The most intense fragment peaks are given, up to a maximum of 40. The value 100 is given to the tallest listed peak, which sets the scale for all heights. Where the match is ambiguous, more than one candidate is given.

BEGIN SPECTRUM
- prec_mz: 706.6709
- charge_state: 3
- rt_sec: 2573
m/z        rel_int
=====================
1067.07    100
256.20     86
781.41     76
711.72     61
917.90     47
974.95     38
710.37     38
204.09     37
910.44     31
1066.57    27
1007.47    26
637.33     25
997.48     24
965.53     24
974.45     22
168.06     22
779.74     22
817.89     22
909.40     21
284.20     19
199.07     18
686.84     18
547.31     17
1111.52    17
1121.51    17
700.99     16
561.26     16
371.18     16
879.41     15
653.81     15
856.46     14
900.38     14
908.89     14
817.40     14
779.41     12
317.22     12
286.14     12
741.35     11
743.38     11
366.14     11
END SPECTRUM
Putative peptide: (+57.02)-LLEAHEEQNSEAYTEAVK (confidence 0.65)
Observed mass: 2116.991 Da
Marked peaks: 256.20 a2; 284.20 b2; 317.22 y3; 547.31 y5; 561.26 b9 2+; 700.99 p-NH3 3+; 710.37 y6; 781.41 y7; 879.41 b7; 908.89 y16-H2O 2+; 909.40 y16-NH3 2+; 910.44 y8; 917.90 y16 2+; 974.45 y17 2+; 974.95 y17 2+ iso1; 997.48 y9; 1007.47 b8; 1111.52 y10; 1121.51 b9

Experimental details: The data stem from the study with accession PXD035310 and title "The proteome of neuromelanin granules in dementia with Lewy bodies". In terms of species, the sample is from Homo sapiens. The proteins had been digested by trypsin. Mass spectrometer Orbitrap Fusion Lumos, fragmentation HCD.